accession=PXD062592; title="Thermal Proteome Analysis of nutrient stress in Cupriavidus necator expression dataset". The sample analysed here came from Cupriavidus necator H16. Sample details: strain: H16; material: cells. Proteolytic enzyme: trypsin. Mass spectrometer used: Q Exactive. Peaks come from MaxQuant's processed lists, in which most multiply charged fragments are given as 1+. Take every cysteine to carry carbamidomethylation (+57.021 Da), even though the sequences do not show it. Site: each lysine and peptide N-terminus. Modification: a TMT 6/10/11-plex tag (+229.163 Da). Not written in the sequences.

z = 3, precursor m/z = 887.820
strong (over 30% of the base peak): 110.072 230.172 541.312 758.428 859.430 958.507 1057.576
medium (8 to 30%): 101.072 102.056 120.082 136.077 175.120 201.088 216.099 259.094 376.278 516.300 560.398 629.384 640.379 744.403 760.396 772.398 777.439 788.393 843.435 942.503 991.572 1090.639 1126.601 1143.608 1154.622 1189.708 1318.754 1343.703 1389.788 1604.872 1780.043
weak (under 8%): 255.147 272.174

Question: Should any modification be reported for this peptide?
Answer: No.

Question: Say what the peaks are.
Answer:
175.120 → y1+
272.174 → y2+
541.312 → y5+
640.379 → y6+
777.439 → y7+
991.572 → y9+
1090.639 → y10+
1189.708 → y11+
1318.754 → y12+
1389.788 → y13+
1604.872 → y15+
516.300 → b4+
629.384 → b5+
758.428 → b6+
958.507 → b8+
1057.576 → b9+
1343.703 → b12+
255.147 → y2-NH3+
1126.601 → b10-H2O+
201.088 → int EA
216.099 → int SQ
259.094 → int EE
101.072 → imm. Q
102.056 → imm. E
110.072 → imm. H
230.172 → whole tag

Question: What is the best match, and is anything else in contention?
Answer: AAGSLEEAVSQAEVVTLHVPATPR (secure, 99%)

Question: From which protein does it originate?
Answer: D-3-phosphoglycerate dehydrogenase (serA4, Q0K308), residues 188 to 211.

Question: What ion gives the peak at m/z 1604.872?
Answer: m/z 1604.872 is labelled y15+, which refers to the last 15 residues (SQAEVVTLHVPATPR), charge 1+.

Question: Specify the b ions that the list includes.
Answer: b4, b5, b6, b8, b9 and b12.

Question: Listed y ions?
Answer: y1, y2, y5, y6, y7, y9, y10, y11, y12, y13 and y15.